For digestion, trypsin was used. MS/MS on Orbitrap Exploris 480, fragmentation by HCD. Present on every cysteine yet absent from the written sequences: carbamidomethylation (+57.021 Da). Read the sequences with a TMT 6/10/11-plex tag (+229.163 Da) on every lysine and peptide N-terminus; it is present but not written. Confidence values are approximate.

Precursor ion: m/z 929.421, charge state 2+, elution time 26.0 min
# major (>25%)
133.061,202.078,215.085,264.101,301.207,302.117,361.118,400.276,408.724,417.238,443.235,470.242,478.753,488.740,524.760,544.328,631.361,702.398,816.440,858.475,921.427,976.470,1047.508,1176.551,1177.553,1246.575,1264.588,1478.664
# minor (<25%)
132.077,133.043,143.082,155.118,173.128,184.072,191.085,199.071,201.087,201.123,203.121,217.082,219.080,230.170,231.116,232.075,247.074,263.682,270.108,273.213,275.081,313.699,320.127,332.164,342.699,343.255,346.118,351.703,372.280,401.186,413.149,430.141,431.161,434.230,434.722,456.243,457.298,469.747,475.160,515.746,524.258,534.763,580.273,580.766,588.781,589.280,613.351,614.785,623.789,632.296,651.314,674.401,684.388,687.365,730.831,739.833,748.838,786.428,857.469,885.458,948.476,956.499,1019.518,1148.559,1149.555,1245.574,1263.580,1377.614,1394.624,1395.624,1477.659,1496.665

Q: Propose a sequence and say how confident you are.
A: AVGSSANCAESMTVMN
Estimated probability: 0.99

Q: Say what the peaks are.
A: y1 = 133.061; y2 = 264.101; b1 = 301.207; b2 = 400.276; b3 = 457.298; b4 = 544.328; b5 = 631.361; b6 = 702.398; b7 = 816.440; b8 = 976.470; b9 = 1047.508; b10 = 1176.551; b11 = 1263.580; b12 = 1394.624; y2-17 = 247.074; b5-18 = 613.351; b6-18 = 684.388; b11-18 = 1245.574; b13-18 = 1477.659; a1 = 273.213; a2 = 372.280; a6 = 674.401; a8 = 948.476; a9 = 1019.518; a10 = 1148.559; internal SMT-18 = 302.117; internal SMT = 320.127; internal MTV = 332.164; internal ANC = 346.118; internal CAE = 361.118; internal NCAE = 475.160; Imm-C(cam) = 133.043; intact tag = 230.170; b10 M+1 = 1177.553; b11 M+1 = 1264.588; b12 M+1 = 1395.624

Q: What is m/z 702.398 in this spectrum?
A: What appears at m/z 702.398 is b6, namely the first 6 residues (AVGSSA), charge 1+.

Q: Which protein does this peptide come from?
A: Glutamine synthetase type III (EG352_15860, A0A1Z3W6N5, Chryseobacterium indologenes), residues 477 to 492 (not unique: other genes encoding it, 3).